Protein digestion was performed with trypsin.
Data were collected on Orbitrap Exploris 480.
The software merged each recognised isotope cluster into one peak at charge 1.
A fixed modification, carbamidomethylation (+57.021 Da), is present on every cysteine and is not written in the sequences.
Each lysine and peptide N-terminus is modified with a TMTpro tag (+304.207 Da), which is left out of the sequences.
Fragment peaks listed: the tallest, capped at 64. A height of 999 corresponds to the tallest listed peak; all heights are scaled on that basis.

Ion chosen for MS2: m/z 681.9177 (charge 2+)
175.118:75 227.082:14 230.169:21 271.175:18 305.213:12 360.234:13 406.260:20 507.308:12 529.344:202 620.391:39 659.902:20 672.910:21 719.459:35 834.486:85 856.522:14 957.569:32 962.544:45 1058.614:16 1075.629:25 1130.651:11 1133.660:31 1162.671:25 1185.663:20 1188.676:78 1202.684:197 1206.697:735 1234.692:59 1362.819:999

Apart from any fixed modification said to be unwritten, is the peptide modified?
No, none.

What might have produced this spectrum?
1. TTLVDQLLR (high, 99%)

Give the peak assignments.
y1 = 175.118, y2-NH3 = 271.175, cleaved tag = 305.213, b1 = 406.260, b2 = 507.308, y4 = 529.344, b3 = 620.391, precursor-H2O^2 = 672.910, b4 = 719.459, b5 = 834.486, y7 = 856.522, y8 = 957.569, b6 = 962.544, b7 = 1075.629, precursor = 1362.819